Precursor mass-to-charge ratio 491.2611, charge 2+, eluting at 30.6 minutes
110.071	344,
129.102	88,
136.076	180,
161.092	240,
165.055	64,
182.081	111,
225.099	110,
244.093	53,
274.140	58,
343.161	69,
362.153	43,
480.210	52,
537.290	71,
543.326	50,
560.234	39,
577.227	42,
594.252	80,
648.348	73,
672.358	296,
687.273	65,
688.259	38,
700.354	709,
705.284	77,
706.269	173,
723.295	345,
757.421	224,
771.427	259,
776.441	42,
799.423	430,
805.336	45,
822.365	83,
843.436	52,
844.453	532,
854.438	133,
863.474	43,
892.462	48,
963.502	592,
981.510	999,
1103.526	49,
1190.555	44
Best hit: HSVDRLPSA
Match confidence: very strong, 99%
Alternative assignments: -
Precursor mass error: +3.8 ppm; Share of listed intensity explained: 34%; Bonds covered: 5 of 8; Neutral mass: 980.508 Da; Order not shown by the fragments: V3-D4, R5-L6, P7-S8
Peaks accounted for: y3 (274.140); y5 (543.326); y7 (757.421); y8 (844.453); b2 (225.099); b8 (892.462); precursor (981.510); immonium H (110.071)

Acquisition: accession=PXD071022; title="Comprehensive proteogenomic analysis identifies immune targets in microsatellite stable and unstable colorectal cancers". This sample is of Homo sapiens origin. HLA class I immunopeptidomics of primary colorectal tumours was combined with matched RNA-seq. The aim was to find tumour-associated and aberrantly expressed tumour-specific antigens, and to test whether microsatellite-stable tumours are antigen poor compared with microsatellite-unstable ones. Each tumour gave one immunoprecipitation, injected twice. Sample details: material: primary tumor tissue (colon); clinical group: colorectal adenocarcinoma; extract: HLA class I peptides (W6/32 immunoprecipitation). Enzyme: none (no digestion step). The instrument used was Orbitrap Ascend.